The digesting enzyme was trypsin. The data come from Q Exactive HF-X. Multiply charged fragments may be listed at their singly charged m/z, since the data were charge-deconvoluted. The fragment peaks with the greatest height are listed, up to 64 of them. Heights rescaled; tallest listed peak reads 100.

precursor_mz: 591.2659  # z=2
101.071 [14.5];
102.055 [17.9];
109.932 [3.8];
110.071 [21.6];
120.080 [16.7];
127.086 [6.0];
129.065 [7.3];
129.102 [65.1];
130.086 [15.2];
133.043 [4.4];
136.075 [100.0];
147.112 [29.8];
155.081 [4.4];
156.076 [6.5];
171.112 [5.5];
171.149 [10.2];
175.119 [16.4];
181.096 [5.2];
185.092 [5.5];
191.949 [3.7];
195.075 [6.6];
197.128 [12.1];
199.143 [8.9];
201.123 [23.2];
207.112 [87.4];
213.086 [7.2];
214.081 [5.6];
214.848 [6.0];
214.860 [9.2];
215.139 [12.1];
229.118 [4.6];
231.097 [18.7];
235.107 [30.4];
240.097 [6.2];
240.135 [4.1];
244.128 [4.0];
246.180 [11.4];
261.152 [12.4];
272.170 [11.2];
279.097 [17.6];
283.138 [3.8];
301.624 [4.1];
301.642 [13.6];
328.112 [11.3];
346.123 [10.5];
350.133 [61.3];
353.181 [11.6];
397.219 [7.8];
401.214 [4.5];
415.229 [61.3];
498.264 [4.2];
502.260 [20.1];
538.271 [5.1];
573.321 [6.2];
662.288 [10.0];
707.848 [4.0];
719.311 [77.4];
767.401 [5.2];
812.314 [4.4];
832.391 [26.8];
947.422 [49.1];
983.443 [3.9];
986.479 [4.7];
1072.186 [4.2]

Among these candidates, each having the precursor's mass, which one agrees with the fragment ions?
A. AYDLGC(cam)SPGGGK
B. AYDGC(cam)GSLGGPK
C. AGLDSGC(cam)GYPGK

Choice A, AYDLGC(cam)SPGGGK. Number of matched b and y ions: 10 for A, 5 for B and 2 for C.

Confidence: 99%
Ion assignments:
| m/z | ion |
|---|---|
| 136.075 | imm Y |
| 207.112 | a2 |
| 719.311 | y8 |
| 129.102 | y1-H2O |
| 350.133 | b3 |
| 415.229 | y5 |
| 947.422 | y10 |
| 235.107 | b2 |
| 147.112 | y1 |
| 832.391 | y9 |
| 201.123 | DL-CO internal |
| 502.260 | y6 |
| 279.097 | YD internal |
| 130.086 | y1-NH3 |
| 261.152 | y3 |
| 662.288 | y7 |
| 127.086 | PG-CO internal |
| 171.112 | LG internal |
| 185.092 | SP internal |
| 229.118 | DL internal |
| 155.081 | PG internal |
| 133.043 | imm C(cam) |
| 244.128 | y3-NH3 |